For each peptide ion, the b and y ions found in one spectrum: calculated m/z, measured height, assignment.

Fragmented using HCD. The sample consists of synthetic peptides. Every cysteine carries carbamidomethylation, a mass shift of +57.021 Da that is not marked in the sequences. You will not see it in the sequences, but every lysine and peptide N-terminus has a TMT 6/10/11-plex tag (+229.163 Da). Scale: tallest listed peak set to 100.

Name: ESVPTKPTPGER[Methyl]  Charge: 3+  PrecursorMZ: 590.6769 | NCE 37
> 189.135   100% y1
> 318.177   3% y2
> 359.213   27% b1
> 375.199   3% y3
> 446.245   37% b2
> 472.251   21% y4
> 514.309   9% y7²⁺
> 545.313   61% b3
> 550.839   100% b6²⁺
> 564.832   2% y8²⁺
> 573.299   3% y5
> 599.366   5% b7²⁺
> 613.359   85% y9²⁺
> 649.890   38% b8²⁺
> 662.893   13% y10²⁺
> 670.352   54% y6
> 706.409   24% y11²⁺
> 726.927   13% b10²⁺
> 743.414   6% b5
> 791.448   55% b11²⁺
> 1225.710   10% y9

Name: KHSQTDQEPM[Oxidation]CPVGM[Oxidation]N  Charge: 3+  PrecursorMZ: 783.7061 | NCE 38
> 133.061   4% y1
> 280.096   8% y2
> 337.118   10% y3
> 362.747   2% b2²⁺
> 406.263   2% b3²⁺
> 436.186   1% y4
> 470.292   4% b4²⁺
> 520.816   4% b5²⁺
> 533.239   15% y5
> 578.330   47% b6²⁺
> 587.428   6% b1
> 642.359   29% b7²⁺
> 693.269   2% y6
> 706.880   100% b8²⁺
> 724.487   4% b2
> 755.407   17% b9²⁺
> 828.924   18% b10²⁺
> 908.940   5% b11²⁺
> 939.578   3% b4
> 1155.652   8% b6
> 1283.711   3% b7
> 1412.753   9% b8

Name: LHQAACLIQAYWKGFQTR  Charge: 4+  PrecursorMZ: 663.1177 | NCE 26
> 304.690   23% b3²⁺
> 340.208   38% b4²⁺
> 375.727   38% b5²⁺
> 455.742   57% b6²⁺
> 480.313   18% b2
> 483.290   11% y6²⁺
> 512.284   53% b7²⁺
> 568.826   30% b8²⁺
> 576.330   16% y7²⁺
> 632.855   33% b9²⁺
> 657.861   30% y8²⁺
> 668.374   17% b10²⁺
> 679.409   7% b4
> 693.380   50% y9²⁺
> 749.415   8% b15³⁺
> 749.906   7% b11²⁺
> 750.446   9% b5
> 757.409   100% y10²⁺
> 813.951   59% y11²⁺
> 870.493   19% y12²⁺
> 950.509   37% y13²⁺
> 986.027   16% y14²⁺
> 1021.546   8% y15²⁺

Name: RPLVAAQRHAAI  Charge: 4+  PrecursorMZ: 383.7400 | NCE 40
> 132.102   47% y1
> 193.639   16% b1²⁺
> 203.139   13% y2
> 298.708   11% b3²⁺
> 348.242   19% b4²⁺
> 374.575   100% b8³⁺
> 383.760   38% b5²⁺
> 386.271   13% b1
> 419.279   42% b6²⁺
> 420.261   43% b9³⁺
> 443.940   22% b10³⁺
> 467.619   3% b11³⁺
> 483.308   58% b7²⁺
> 561.359   62% b8²⁺
> 629.888   6% b9²⁺
> 695.477   4% b4
> 766.514   6% b5
> 837.551   10% b6
> 965.609   5% b7

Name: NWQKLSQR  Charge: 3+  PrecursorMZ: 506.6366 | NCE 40
> 175.119   100% y1
> 303.178   7% y2
> 344.213   28% b1
> 390.210   10% y3
> 430.779   4% y5²⁺
> 494.809   13% y6²⁺
> 503.294   11% y4
> 508.308   55% b4²⁺
> 530.292   13% b2
> 564.850   18% b5²⁺
> 587.848   16% y7²⁺
> 608.366   18% b6²⁺
> 658.351   17% b3
> 672.395   27% b7²⁺
> 988.610   3% y6